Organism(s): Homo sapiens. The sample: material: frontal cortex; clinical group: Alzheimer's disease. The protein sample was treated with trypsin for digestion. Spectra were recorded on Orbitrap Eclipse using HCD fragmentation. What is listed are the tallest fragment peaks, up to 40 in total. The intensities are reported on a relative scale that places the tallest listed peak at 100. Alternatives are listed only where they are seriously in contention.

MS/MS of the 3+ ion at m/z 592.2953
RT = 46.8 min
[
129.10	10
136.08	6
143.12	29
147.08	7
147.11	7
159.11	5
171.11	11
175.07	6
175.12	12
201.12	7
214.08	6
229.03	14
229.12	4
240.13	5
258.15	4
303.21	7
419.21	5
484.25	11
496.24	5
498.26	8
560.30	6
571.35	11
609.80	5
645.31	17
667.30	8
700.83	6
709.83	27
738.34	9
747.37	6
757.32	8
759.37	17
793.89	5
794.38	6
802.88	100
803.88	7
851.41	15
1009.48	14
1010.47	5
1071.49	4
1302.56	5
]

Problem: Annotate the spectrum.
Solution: {"143.12": "a2", "171.11": "b2", "175.12": "y1", "201.12": "int. VE-28", "229.12": "int. VE", "240.13": "b3-18", "258.15": "b3", "303.21": "y2", "609.80": "y9^2", "645.31": "y10^2", "700.83": "y11-18^2", "709.83": "y11^2", "747.37": "y5", "759.37": "y12^2", "793.89": "y13-18^2", "794.38": "y13-17^2", "802.88": "y13^2"}

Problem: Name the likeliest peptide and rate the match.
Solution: AVSVEAAERDWEEKR (99%)

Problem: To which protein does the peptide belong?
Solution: SRC kinase signaling inhibitor 1 (SRCIN1, Q9C0H9), residues 905 to 919.

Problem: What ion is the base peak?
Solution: m/z 802.88, ion y13^2, the last 13 residues (SVEAAERDWEEKR), charge 2+.